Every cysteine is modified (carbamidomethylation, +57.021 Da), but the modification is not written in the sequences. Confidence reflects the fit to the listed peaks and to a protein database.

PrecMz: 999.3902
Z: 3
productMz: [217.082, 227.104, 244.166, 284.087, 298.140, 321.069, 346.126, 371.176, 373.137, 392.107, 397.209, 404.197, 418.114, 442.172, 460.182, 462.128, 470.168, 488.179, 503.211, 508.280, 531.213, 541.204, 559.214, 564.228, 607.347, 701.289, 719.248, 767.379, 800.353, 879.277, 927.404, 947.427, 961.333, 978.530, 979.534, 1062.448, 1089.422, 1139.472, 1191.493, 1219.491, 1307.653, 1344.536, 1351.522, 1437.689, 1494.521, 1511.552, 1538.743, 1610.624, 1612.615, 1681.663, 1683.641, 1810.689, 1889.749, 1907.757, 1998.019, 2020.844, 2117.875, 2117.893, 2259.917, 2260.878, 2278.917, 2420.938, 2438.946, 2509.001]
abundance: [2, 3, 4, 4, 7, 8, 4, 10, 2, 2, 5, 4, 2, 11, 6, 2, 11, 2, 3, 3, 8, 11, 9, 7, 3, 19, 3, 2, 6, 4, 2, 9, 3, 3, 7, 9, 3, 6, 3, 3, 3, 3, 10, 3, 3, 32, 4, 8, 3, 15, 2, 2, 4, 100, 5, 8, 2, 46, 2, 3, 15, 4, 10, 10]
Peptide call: EGDWACCPLPEAVCCEDFVHCCPK (prob. 99%)
Modifications: only the fixed ones; Monoisotopic mass: 2995.1526 Da; Error: -1.3 ppm; Bond coverage: 19 of 23; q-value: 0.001; Protein match: Granulin a isoform X1 (grna, A0A8M3B8B0); Position in protein: 396-419; Observed mass: 2995.149 Da
Assigned peaks: {"y15": 1907.757, "y17": 2117.893, "y11": 1511.552, "y5": 701.289, "y13": 1681.663, "b5-H2O": 541.204, "b4-H2O": 470.168, "y10": 1351.522, "y20": 2509.001, "int(CPL)": 371.176, "b5": 559.214, "y7": 947.427, "y8": 1062.448, "y12": 1610.624, "int(CC)": 321.069, "y16": 2020.844, "int(PEA)": 298.140, "y4": 564.228, "y6": 800.353, "a4": 460.182, "y18²⁺": 1139.472, "int(PEAV)": 397.209, "b7": 879.277, "y15-H2O": 1889.749, "b3-H2O": 284.087, "y3": 404.197, "y19-NH3": 2420.938, "y2": 244.166, "y11-NH3": 1494.521, "b6": 719.248, "int(PE)": 227.104, "y19²⁺": 1219.491, "y9": 1191.493, "y18-NH3": 2260.878, "int(PLPEAV)": 607.347, "int(PLPEA)": 508.280, "b9": 1089.422, "y18-H2O": 2259.917, "int(ACC)": 392.107, "y14": 1810.689, "b4": 488.179}

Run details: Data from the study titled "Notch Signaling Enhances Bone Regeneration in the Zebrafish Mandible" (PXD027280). Sample: Danio rerio. The study asks how Notch signaling affects bone regeneration after mandibular injury in zebrafish, using pharmacological Notch inhibition and conditional transgenic Notch stimulation. Proteomics of the regenerating mandible tissue was used to examine how Notch shapes the metabolic landscape of the callus. Sample details: material: regenerating mandible tissue. The proteins had been digested by trypsin. Mass spectrometer: Q Exactive HF. Processing: isotope clusters collapsed and converted to charge 1; other peaks left as measured.